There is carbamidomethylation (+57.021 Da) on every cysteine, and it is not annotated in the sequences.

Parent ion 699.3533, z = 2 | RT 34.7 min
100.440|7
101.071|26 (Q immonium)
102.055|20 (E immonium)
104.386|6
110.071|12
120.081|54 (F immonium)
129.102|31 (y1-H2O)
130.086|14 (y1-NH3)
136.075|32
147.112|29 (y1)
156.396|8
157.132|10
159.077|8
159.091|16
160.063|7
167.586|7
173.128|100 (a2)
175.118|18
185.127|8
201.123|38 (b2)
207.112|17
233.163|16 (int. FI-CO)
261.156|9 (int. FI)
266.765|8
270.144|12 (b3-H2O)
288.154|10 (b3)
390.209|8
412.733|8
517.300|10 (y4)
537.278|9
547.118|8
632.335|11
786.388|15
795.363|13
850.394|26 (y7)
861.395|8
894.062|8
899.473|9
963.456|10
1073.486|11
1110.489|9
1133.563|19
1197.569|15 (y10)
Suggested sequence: TVSFIM(+15.99)ADEQLK
Probability: 99%
Mods: oxidation on M6; Molecular formula: C61H100N14O21S; Theoretical neutral mass: 1396.6908 Da; Cleavages seen: 5 of 11; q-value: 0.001; Protein: TELO2-interacting protein 1 homolog (TTI1, O43156); Location: 242-253; Order taken from the database: T1-V2, F4-I5, M6-D8, E9-L11

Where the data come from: The specimen is from Homo sapiens. Sample conditions: strain: 293FT; material: cells; genotype: Flag-TMEM216 expression; treatment: Flag pull-down, bait TMEM216; extract: anti-Flag affinity eluate, SDS-PAGE gel band. Proteins were subjected to digestion with trypsin. The mass spectrometer used was Q Exactive, with HCD as the fragmentation method.